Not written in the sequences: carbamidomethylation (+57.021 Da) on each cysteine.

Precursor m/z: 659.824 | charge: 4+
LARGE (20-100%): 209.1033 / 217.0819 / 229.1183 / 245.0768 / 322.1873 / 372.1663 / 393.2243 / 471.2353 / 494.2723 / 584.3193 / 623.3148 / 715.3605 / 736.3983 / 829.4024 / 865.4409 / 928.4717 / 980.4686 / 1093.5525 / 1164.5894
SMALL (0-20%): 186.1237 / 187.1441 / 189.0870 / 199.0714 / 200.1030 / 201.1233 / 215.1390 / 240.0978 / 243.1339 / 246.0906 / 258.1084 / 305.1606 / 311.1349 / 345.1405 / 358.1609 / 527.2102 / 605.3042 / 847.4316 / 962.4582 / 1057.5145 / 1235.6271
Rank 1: AHYVLMNVESEQAAIDELETAFR
Certainty: 0.99
Modifications: none
Calculated mass: 2635.2588 Da
Matched intensity: 96%
Cleavages seen: 18 of 22
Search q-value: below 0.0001
Protein: Small ribosomal subunit protein bS6 (rpsF, B6EMP6)
Position in protein: 57-79
Taxon: Aliivibrio salmonicida
Measured neutral mass: 2635.267 Da
Order not shown by the fragments: A1-H2, S10-Q12, F22-R23
Matched peaks:
189.0870 ES-CO internal
199.0714 ES-H2O internal
200.1030 QA internal
201.1233 VE-CO internal
209.1033 b2
215.1390 EL-CO internal
217.0819 ES internal
229.1183 VE internal
240.0978 EQ-H2O internal
243.1339 EL internal
245.0768 DE internal
246.0906 MN internal
258.1084 EQ internal
305.1606 y2-NH3
322.1873 y2
345.1405 SEQ internal
358.1609 IDE internal
372.1663 b3
393.2243 y3
471.2353 b4
494.2723 y4
584.3193 b5
605.3042 y5-H2O
623.3148 y5
715.3605 b6
736.3983 y6
829.4024 b7
847.4316 y7-H2O
865.4409 y7
928.4717 b8
962.4582 y8-H2O
980.4686 y8
1057.5145 b9
1093.5525 y9
1164.5894 y10
1235.6271 y11

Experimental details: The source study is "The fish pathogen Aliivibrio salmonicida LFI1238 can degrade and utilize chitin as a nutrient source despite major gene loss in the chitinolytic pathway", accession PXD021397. Organism: Aliivibrio salmonicida LFI1238. The sample: strain: LFI1238; medium: minimal medium with 1% beta-chitin as sole carbon source; time: mid-exponential phase. Digest: trypsin. Spectra from Q Exactive, fragmentation method HCD.